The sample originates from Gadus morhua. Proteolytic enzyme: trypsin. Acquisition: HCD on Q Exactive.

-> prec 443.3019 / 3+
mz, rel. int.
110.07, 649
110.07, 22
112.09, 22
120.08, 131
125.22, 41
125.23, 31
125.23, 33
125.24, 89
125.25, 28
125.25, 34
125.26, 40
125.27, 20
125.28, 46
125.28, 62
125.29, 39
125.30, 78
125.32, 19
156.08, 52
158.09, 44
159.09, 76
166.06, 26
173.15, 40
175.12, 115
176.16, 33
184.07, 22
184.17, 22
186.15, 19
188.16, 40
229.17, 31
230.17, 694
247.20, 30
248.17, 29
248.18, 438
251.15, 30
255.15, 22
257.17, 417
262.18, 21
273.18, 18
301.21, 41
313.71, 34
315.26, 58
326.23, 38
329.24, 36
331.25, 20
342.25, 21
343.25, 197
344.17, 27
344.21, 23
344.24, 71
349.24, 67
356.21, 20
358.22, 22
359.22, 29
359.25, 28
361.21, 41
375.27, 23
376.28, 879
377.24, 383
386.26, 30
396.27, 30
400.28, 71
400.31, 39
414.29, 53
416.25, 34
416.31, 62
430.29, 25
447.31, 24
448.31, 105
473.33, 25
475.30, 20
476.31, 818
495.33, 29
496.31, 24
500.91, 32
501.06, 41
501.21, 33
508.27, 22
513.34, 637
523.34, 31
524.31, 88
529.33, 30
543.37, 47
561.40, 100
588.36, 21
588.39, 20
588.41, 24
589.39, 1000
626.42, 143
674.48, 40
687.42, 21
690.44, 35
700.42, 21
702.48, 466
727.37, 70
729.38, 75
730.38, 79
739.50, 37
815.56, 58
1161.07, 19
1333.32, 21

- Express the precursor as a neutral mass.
  Taking the proton mass 1.00728 off the m/z and then multiplying by 3 gives 1326.884 Da.

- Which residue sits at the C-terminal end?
  Lysine [K].

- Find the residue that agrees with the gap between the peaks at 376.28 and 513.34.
  With a residue mass of 137.06, histidine (H) matches the gap of 137.06.

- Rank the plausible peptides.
  [TMT6plex]-FVILLHK[TMT6plex]
Certainty: near certain, 99%
Competing matches: n/a

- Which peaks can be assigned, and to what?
  376.28 [y1] | 513.34 [y2] | 257.17 [y2++] | 626.42 [y3] | 313.71 [y3++] | 739.50 [y4] | 377.24 [b1] | 476.31 [b2] | 589.39 [b3] | 702.48 [b4] | 815.56 [b5] | 359.25 [y1-NH3] | 495.33 [y2-H2O] | 496.31 [y2-NH3] | 349.24 [a1] | 448.31 [a2] | 561.40 [a3] | 674.48 [a4] | 251.15 [int. LH] | 110.07 [Imm-H] | 120.08 [Imm-F] | 230.17 [cleaved tag]

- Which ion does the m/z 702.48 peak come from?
  m/z 702.48 is b4: the first 4 residues (FVIL), charge 1+.

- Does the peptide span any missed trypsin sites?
  Zero missed sites.